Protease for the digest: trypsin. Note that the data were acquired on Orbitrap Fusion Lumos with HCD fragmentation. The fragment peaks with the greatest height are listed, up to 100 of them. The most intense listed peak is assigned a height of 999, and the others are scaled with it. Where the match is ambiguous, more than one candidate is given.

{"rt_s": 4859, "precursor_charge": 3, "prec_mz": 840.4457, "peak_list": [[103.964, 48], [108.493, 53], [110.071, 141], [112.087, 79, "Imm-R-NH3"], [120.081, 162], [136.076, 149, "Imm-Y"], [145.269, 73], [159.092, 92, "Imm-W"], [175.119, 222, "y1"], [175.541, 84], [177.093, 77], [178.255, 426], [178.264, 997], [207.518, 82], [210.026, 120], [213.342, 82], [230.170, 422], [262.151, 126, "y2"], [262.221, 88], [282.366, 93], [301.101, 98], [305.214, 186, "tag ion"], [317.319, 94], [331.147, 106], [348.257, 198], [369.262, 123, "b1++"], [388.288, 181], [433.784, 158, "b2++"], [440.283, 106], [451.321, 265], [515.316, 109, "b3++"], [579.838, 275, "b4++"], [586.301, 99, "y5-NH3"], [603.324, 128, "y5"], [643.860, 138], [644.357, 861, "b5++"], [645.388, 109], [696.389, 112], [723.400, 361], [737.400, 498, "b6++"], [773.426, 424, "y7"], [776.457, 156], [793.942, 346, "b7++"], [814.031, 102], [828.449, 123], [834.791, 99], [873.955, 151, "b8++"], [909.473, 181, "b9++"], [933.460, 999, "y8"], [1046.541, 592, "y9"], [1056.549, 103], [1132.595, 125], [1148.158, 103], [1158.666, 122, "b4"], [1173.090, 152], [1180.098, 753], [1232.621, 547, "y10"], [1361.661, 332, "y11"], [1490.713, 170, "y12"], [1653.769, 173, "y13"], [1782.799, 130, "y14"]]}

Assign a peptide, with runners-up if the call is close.
(tmtpro)-K(tmtpro)EYEEWIC(cam)AVNNISR
Match probability: 99%
Runners-up: -

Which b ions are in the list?
b1, b2, b3, b4, b5, b6, b7, b8 and b9.

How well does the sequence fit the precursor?
Using the theoretical m/z of 840.4451, one obtains an error of +0.7 ppm.